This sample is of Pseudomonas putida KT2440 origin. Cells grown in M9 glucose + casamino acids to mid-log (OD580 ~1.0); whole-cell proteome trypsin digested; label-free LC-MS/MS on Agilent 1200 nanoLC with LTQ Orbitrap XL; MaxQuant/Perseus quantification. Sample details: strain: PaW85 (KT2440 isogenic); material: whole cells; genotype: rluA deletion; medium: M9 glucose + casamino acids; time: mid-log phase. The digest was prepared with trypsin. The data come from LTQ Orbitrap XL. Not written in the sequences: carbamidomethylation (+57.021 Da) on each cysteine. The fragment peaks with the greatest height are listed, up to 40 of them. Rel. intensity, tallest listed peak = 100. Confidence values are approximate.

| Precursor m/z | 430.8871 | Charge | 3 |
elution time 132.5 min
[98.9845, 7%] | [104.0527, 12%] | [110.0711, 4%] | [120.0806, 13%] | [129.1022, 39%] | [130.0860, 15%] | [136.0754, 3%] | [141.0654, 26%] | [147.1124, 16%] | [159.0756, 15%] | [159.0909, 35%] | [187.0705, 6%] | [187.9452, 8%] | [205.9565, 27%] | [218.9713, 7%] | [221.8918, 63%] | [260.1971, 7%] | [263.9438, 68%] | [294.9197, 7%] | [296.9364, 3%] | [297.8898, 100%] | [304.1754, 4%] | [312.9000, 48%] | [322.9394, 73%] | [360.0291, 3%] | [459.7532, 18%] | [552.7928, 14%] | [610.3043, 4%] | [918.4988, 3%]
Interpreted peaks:
| m/z | ion |
|---|---|
| 120.0806 | imm(F) |
| 129.1022 | y1-H2O |
| 130.0860 | y1-NH3 |
| 147.1124 | y1 |
| 159.0756 | a2 |
| 159.0909 | imm(W) |
| 187.0705 | b2 |
| 260.1971 | y2 |
| 459.7532 | y7^2 |
| 552.7928 | y8^2 |
| 610.3043 | y9^2 |
| 918.4988 | y7 |
First choice: ADWFERPELK [0.99]
Modified residues: none
Molecular formula: C60H87N15O17
Theoretical neutral mass: 1289.6404 Da
Mass error: -0.7 ppm
Cleavages seen: 5 of 9
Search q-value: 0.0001
Protein match: Sugar ABC transporter, periplasmic sugar-binding protein (PP_2264, Q88KM6)